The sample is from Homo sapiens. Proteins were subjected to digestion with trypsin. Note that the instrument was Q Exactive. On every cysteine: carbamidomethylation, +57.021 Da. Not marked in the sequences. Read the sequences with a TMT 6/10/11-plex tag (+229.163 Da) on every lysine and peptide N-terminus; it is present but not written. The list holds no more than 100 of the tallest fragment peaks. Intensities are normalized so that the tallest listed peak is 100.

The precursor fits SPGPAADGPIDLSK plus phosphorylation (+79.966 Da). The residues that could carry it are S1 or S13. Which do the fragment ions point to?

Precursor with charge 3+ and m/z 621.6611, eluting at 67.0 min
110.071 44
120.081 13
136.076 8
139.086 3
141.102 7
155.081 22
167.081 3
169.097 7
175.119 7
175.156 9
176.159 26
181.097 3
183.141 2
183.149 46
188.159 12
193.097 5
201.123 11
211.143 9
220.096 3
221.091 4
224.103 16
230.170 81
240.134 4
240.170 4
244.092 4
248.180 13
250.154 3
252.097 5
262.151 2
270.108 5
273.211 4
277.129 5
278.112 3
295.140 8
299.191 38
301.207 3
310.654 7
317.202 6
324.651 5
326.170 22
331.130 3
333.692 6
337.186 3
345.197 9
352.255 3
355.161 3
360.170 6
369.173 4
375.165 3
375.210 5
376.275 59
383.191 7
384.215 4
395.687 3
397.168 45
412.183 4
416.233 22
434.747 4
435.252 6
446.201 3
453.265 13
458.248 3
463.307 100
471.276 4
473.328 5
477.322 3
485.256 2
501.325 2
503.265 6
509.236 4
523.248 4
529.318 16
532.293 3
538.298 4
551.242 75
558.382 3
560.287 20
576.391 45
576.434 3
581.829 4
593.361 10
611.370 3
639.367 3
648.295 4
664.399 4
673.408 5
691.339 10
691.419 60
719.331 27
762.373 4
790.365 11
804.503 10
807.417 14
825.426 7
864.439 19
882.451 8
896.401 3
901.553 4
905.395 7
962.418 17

The location is S1: S[Phospho]PGPAADGPIDLSK. y2 at 463.307, b3 at 551.242 and y4 at 691.419 can be explained by S1 but not by S13.

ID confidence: 0.99
Explained peaks:
y2: 463.307
whole tag: 230.170
b3: 551.242
y4: 691.419
y1: 376.275
internal-PI-CO: 183.149
y3: 576.391
b1: 397.168
b5: 719.331
internal-PG: 155.081
internal-PID: 326.170
b8-H3PO4: 864.439
b8: 962.418
b7-H3PO4: 807.417
b3-H3PO4: 453.265
b6: 790.365
internal-LS: 201.123
y5: 804.503
a5: 691.339
internal-PI: 211.143
internal-PA: 169.097
b7: 905.395
internal-PA-CO: 141.102
internal-DGPI: 383.191
internal-DGP: 270.108
y4-H2O: 673.408
a1: 369.173
a6: 762.373
internal-PAA: 240.134
y6: 901.553
y7-NH3²⁺: 471.276
internal-PGPAAD: 509.236
a3: 523.248
internal-PAADG: 412.183
internal-ADG: 244.092
b4: 648.295
internal-PAAD: 355.161
y3-H2O: 558.382